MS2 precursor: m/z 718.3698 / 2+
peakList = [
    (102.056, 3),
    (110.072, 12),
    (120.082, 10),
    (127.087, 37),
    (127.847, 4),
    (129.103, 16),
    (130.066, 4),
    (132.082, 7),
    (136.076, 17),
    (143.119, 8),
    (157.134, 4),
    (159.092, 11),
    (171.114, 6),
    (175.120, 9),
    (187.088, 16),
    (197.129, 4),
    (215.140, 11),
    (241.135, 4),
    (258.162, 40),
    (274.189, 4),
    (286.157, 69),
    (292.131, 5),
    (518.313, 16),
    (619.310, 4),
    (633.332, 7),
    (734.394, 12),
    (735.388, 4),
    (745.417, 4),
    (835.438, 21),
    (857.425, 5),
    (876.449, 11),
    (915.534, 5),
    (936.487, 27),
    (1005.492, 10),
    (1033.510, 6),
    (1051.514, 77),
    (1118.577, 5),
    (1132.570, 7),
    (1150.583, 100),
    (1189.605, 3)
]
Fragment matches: 175.12 y1 | 274.19 y2 | 518.31 y4 | 734.39 y6 | 835.44 y7 | 936.49 y8 | 1051.51 y9 | 1150.58 y10 | 286.16 b2 | 1033.51 y9-H2O | 1132.57 y10-H2O | 258.16 a2 | 159.09 imm W
Likeliest peptide: VWVDTTTDMIVR (almost certain, 99%)
Modified residues: none; Calculated monoisotopic mass: 1434.7177 Da; Intensity explained: 64%; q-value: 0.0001; Source protein: Outer membrane lipoprotein carrier protein LolA (C3Y92_11545, A0A4P6HP17); Position in protein: 163-174; Residues whose order the peaks leave open: V1-W2, T7-D8, M9-I10
Further peaks fit a co-eluting peptide: HKLADKVTAALEGSLSDELR (3+), giving 619.31 y5 | 876.45 y8 | 1005.49 y9 | 1118.58 y10 | 1189.61 y11

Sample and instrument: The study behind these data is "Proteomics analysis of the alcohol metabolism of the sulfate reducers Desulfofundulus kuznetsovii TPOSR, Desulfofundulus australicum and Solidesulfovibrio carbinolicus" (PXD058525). Conditions of this sample: material: cells; genotype: wild type; treatment: electron donor: methanol; dose: 20 mM; medium: sulfate basal medium with cobalt and vitamin B12; time: mid-exponential phase. Proteolysis: trypsin. Tandem mass spectra were obtained on Orbitrap Exploris 480 by means of HCD fragmentation.